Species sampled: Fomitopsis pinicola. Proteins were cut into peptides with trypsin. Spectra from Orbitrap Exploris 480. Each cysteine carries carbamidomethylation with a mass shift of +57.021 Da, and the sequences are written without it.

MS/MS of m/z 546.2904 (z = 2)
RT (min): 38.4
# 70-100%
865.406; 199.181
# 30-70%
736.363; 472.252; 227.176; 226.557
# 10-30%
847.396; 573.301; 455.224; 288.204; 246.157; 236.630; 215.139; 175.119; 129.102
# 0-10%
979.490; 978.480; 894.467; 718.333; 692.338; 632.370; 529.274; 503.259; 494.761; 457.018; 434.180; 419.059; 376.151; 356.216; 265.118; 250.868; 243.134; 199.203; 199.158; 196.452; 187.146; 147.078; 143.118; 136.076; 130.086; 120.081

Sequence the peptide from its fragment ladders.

The 2+ precursor ion, m/z 546.2904, has neutral mass 1090.566 Da.

Reading from the C-terminal end, the y series starts at water plus a proton (19.018):
y1 175.119: +156.101 = R
y2 246.157: +71.038 = A
y4 472.252: +226.095 = possibly E + P
y5 573.301: +101.049 = T
y6 736.363: +163.062 = Y
y7 865.406: +129.043 = E
From the end of the y ladder to the whole peptide (MH+): 226.17 = perhaps L/I + L/I

b-ion series, N-terminus onward, starting at 1.007 (a proton):
b2 227.176: +226.169 = perhaps L/I + L/I
b3 356.216: +129.040 = E

Together the steps give [226.169 Da]EYT[226.095 Da]AR, with each open stretch written as its mass.

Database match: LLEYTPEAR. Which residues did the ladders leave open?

Gap 226.169 -> LL (226.168)
Gap 226.095 -> PE (226.095)
The whole peptide comes to 1090.566 Da, against 1090.566 measured.

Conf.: 99%
Peak assignments: {"imm(Y)": 136.076, "y1": 175.119, "a2": 199.181, "int. LE-CO": 215.139, "b2": 227.176, "y4²⁺": 236.630, "int. LE": 243.134, "y2": 246.157, "int. YT": 265.118, "b3": 356.216, "y4-NH3": 455.224, "y4": 472.252, "y5": 573.301, "y6": 736.363, "y7-H2O": 847.396, "y7": 865.406}